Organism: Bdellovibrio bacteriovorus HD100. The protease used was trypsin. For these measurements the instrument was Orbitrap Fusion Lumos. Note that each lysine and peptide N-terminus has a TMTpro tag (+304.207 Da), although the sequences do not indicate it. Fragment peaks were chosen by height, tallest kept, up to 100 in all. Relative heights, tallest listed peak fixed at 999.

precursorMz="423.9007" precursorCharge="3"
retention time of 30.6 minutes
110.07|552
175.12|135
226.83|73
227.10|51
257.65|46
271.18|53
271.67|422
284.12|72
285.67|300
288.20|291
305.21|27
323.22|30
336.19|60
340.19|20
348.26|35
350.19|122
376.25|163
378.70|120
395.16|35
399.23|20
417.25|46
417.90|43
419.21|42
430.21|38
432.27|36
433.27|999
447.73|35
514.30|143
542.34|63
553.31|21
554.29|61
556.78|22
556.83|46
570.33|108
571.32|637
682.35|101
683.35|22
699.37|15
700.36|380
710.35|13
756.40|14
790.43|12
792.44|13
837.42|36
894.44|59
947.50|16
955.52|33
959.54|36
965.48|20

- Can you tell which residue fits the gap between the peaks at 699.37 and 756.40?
  With a residue mass of 57.02, glycine (G) matches the gap of 57.03.

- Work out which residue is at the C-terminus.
  That is arginine (R).

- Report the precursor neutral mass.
  Computed: 1268.680 Da. Method: (m/z − 1.00728) × 3.

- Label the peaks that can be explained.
  y1 +R 175.12
y2 +L 288.20
y3 +E 417.25
y4 +P 514.30
y4++ 257.65
y5 +G 571.32
y6 +E 700.36
y7 +H 837.42
y7++ 419.21
y8 +G 894.44
y8++ 447.73
b1 +A 376.25
b2 +G 433.27
b3 +H 570.33
b3++ 285.67
b4 +E 699.37
b4++ 350.19
b5 +G 756.40
b5++ 378.70
y2-NH3 271.18
y3-H2O 399.23
y5-H2O 553.31
y5-NH3 554.29
y6-H2O 682.35
a1 348.26
a3 542.34
precursor-H2O+++ 417.90
int PE 227.10
int EGP 284.12
int PEL 340.19
immonium H 110.07
whole tag 305.21

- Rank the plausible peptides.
  AGHEGPELR, probability 0.99